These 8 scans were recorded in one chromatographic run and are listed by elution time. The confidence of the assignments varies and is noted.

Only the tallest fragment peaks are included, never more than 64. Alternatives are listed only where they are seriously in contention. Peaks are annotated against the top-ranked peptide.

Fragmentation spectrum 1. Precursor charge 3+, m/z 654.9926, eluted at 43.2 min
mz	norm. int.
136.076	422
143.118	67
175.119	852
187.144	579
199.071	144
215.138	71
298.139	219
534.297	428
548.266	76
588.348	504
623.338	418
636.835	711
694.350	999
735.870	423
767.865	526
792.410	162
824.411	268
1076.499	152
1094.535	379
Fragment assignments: y1 at 175.119 | y5 at 588.348 | y12^2 at 636.835 | y13^2 at 694.350 | y14^2 at 767.865 | y15^2 at 824.411 | y14-CH4SO^2 at 735.870 | y15-CH4SO^2 at 792.410 | b2-H2O at 199.071 | b3-H2O at 298.139
Matches:
#1 ESVIM(ox)DGAEVGRN(deam)TVVNR, probability 0.35
#2 ESVLM(ox)DGAEVGRN(deam)TVVNR, probability 0.35
#3 ESVIM(ox)DGAEVGRNTVVN(deam)R, probability 0.15
Observed mass: 1961.956 Da

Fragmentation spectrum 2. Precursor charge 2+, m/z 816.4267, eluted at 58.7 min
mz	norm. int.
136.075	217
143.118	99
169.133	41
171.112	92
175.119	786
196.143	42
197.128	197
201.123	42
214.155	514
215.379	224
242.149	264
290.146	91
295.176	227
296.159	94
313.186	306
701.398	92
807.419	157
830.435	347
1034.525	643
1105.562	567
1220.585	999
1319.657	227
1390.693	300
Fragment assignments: y1 at 175.119 | y2 at 290.146 | y7 at 701.398 | y8 at 830.435 | y10 at 1034.525 | y11 at 1105.562 | y12 at 1220.585 | y13 at 1319.657 | y14 at 1390.693 | b2 at 242.149 | b3 at 313.186 | b3-H2O at 295.176 | b3-NH3 at 296.159 | a2 at 214.155 | p-H2O^2 at 807.419 | int(AV-CO) at 143.118 | int(AV) at 171.112
Matches:
#1 QIAVN(deam)AGFEGGVVVDR, probability 0.99
PTMs: deamidation on N5 | Elemental formula: C71H114N20O24 | Error: +4.5 ppm | Explained intensity: 88% | Observed mass: 1630.839 Da | Order taken from the database: Q1-I2, G7-F8, G10-V14

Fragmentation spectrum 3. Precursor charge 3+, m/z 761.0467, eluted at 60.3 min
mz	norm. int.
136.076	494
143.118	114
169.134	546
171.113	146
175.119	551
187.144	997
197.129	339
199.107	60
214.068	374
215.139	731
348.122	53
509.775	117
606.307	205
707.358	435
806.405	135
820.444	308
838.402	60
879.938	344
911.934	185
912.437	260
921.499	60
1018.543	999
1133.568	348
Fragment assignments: y6 at 606.307 | y7 at 707.358 | y8 at 820.444 | y9 at 921.499 | y10 at 1018.543 | y10^2 at 509.775 | y11 at 1133.568 | y18^2 at 912.437 | b2 at 215.139 | b2-H2O at 197.129 | a2 at 187.144 | int(PT-CO) at 171.113 | int(PT) at 199.107
Matches:
#1 TLLETTAQM(ox)AADPTLTTSAQ(deam)AK picked at isotope +1, probability 0.85
#2 TLLETTAQ(deam)M(ox)AADPTLTTSAQ(deam)AK, probability 0.05
A deamidated peptide is hard to tell from a heavier isotope of the unmodified one.
PTMs: oxidation on M9 and deamidation on Q20 | Elemental formula: C95H162N24O38S | Explained intensity: 64% | Observed mass: 2280.118 Da (M+1 peak) | Order taken from the database: T1-L2, L3-E4, T5-A11, T17-K22

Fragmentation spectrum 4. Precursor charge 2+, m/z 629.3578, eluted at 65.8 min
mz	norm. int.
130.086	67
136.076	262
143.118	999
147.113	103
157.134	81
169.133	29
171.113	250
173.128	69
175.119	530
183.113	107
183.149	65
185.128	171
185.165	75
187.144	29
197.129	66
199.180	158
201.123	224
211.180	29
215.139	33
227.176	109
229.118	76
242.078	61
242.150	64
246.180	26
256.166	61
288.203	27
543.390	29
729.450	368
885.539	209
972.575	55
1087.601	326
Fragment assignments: y1 at 147.113 | y2 at 246.180 | y5 at 543.390 | y7 at 729.450 | y9 at 885.539 | y10 at 972.575 | y11 at 1087.601 | b2 at 171.113 | y1-NH3 at 130.086 | a2 at 143.118 | int(AL-CO) at 157.134 | int(AL) at 185.128 | int(LL-CO) at 199.180 | int(ID-CO) at 201.123 | int(LL) at 227.176 | int(ID) at 229.118
Matches:
#1 GIDSGVAN(deam)ALLVK, probability 0.95
PTMs: deamidation on N8 | Elemental formula: C55H96N14O19 | Error: +2.7 ppm | Explained intensity: 68% | Observed mass: 1256.701 Da | Order taken from the database: G1-I2, G5-V6, A7-N8, A9-L11

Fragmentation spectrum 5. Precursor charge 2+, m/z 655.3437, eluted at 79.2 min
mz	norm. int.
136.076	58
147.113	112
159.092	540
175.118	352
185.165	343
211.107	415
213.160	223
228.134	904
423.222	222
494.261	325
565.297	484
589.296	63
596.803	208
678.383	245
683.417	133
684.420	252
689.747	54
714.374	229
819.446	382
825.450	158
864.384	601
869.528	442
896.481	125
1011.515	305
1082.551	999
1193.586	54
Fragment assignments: y1 at 147.113 | y3 at 423.222 | y4 at 494.261 | y5 at 565.297 | y6 at 678.383 | y7 at 825.450 | y8 at 896.481 | y9 at 1011.515 | y10 at 1082.551 | b2 at 228.134 | y11-NH3 at 1193.586 | y11-H2O^2 at 596.803 | b2-NH3 at 211.107
Matches:
#1 VQADAFLAAFQ(deam)K, probability 0.98
PTMs: deamidation on Q11 | Elemental formula: C61H92N14O18 | Error: +1.1 ppm | Explained intensity: 55% | Observed mass: 1308.673 Da | Order taken from the database: V1-Q2, F10-Q11

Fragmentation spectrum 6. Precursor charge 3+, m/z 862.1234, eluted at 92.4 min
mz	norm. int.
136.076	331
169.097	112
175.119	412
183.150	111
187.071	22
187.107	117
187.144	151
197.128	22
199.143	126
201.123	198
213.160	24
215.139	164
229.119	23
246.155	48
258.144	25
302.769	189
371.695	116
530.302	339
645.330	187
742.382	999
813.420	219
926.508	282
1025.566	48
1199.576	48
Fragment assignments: y1 at 175.119 | y4 at 530.302 | y5 at 645.330 | y6 at 742.382 | y6^2 at 371.695 | y7 at 813.420 | y8 at 926.508 | y9 at 1025.566 | b2 at 199.143 | b12 at 1199.576 | int(AP) at 169.097 | int(AD) at 187.071 | int(VS) at 187.107 | int(VE-CO) at 201.123 | int(LV) at 213.160 | int(VE) at 229.119 | int(SVA) at 258.144
Matches:
#1 VVSVAEAVEEADLVM(ox)VLAPDQVQR picked at isotope +1, probability 0.90
PTMs: oxidation on M15 | Elemental formula: C111H187N29O39S | Explained intensity: 76% | Observed mass: 2583.348 Da (M+1 peak) | Order taken from the database: S3-D12, L13-M15, Q21-Q23

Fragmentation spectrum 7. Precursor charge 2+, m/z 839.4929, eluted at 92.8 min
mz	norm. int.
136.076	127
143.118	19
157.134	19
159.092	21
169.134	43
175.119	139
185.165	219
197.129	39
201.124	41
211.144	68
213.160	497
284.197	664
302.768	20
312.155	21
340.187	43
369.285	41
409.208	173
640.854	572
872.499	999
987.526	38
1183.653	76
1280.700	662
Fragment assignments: y1 at 175.119 | y8 at 872.499 | y9 at 987.526 | y11 at 1183.653 | y12 at 1280.700 | y12^2 at 640.854 | b2 at 213.160 | b3 at 284.197 | a2 at 185.165 | int(PV-CO) at 169.134 | int(PV) at 197.129 | int(LS) at 201.124 | int(LP) at 211.144 | int(PVD) at 312.155 | int(PPVD) at 409.208
Matches:
#1 LVALPPVDPGVLSPFR picked at isotope +1, probability 0.90
PTMs: none | Elemental formula: C80H129N19O20 | Explained intensity: 94% | Observed mass: 1676.971 Da (M+1 peak) | Order taken from the database: L1-V2, P6-V7, P9-F15

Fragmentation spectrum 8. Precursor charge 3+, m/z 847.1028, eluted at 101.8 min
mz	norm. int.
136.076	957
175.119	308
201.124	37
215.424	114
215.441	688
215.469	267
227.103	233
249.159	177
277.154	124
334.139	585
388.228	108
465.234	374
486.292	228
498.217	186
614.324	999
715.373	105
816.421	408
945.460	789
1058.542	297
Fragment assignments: y1 at 175.119 | y4 at 388.228 | y6 at 614.324 | y7 at 715.373 | y8 at 816.421 | y9 at 945.460 | y10 at 1058.542 | b4 at 465.234 | b3-H2O at 334.139 | int(PE) at 227.103 | int(YL-CO) at 249.159 | int(YL) at 277.154 | imm(Y) at 136.076
Matches:
#1 STYLIDPDGIIQYIETTPEGVGR picked at isotope +2, probability 0.90
PTMs: none | Elemental formula: C113H177N27O39 | Explained intensity: 78% | Observed mass: 2538.287 Da (M+2 peak) | Order taken from the database: S1-L4, I5-Y13, P18-E19, G20-G22

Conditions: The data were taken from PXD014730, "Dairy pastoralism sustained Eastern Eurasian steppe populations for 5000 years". Recorded for this sample: organism: Homo sapiens (ancient); material: dental calculus; extract: demineralized, SP3 protein extraction. The protease here was trypsin. Spectra were acquired on Q Exactive.